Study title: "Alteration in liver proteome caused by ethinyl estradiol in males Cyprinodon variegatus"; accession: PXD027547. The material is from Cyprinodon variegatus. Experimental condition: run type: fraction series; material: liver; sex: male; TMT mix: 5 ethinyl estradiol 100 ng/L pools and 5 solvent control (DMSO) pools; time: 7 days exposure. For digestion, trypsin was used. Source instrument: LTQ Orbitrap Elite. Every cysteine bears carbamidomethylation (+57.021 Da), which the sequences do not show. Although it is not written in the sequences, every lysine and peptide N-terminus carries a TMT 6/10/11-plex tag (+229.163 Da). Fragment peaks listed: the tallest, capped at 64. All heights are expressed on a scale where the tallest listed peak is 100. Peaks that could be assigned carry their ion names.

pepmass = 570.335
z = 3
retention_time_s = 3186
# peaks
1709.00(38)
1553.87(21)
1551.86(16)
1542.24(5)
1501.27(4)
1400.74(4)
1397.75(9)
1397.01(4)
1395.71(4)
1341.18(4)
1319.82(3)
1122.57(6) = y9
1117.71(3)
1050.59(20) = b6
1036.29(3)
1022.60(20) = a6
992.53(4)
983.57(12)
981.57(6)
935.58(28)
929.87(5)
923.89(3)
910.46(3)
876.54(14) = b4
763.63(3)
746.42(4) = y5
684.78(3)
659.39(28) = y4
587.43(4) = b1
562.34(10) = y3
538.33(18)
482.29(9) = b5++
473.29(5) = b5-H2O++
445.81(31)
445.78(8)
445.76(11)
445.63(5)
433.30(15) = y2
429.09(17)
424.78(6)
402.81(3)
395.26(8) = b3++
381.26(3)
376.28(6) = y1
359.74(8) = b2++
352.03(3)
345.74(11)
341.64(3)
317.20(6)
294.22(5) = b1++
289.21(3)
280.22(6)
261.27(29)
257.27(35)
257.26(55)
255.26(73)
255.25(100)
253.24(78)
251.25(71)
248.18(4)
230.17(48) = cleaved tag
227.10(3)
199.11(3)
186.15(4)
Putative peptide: KMASSSPEGK
Probability: 0.90
Mods: only the fixed ones | Molecular formula: C65[13C]12H132N15[15N]3O22S | Share of listed intensity explained: 21% | Protein match: NADPH--cytochrome P450 reductase (POR, A0A3Q2CN51) | Residues: 405-414 | Taxon: Cyprinodon variegatus | Residues whose order the peaks leave open: none